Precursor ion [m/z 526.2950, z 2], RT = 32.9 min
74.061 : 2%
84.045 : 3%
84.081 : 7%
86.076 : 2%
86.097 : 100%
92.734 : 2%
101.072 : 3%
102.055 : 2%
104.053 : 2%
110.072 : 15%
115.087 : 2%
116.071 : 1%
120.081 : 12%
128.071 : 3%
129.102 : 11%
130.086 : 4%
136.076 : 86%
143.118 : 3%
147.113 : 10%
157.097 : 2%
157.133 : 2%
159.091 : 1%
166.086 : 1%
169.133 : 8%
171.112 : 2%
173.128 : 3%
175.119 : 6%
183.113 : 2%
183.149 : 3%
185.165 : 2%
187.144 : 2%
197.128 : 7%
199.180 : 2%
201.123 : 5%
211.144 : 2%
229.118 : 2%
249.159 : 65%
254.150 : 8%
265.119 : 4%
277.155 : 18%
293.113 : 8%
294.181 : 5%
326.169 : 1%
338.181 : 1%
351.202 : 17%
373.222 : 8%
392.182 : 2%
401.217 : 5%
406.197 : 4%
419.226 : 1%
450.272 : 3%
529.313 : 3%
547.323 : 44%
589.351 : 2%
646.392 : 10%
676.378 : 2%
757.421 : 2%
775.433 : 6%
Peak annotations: 147.113 is y1, 294.181 is y2, 351.202 is y3, 450.272 is y4, 547.323 is y5, 646.392 is y6, 775.433 is y7, 277.155 is b2, 406.197 is b3, 129.102 is y1-18, 130.086 is y1-17, 757.421 is y7-18, 249.159 is a2, 157.097 is internal VG, 169.133 is internal VP-28, 197.128 is internal VP, 201.123 is internal EV-28, 229.118 is internal EV, 254.150 is internal PVG, 265.119 is internal YE-28, 293.113 is internal YE, 326.169 is internal EVP, 392.182 is internal YEV, 401.217 is internal PVGF, 84.045 is imm E-18, 84.081 is imm K-17, 86.097 is imm L/I, 102.055 is imm E, 120.081 is imm F, 136.076 is imm Y
Candidates, best first:
- LYEVPVGFK, 99%
Modified residues: none | Calculated monoisotopic mass: 1050.5750 Da | Precursor mass error: +0.4 ppm | Intensity explained: 85% | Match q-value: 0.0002 | Stretches of unproven order: L1-Y2

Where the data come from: The digesting enzyme was trypsin. Note that the instrument was Q Exactive.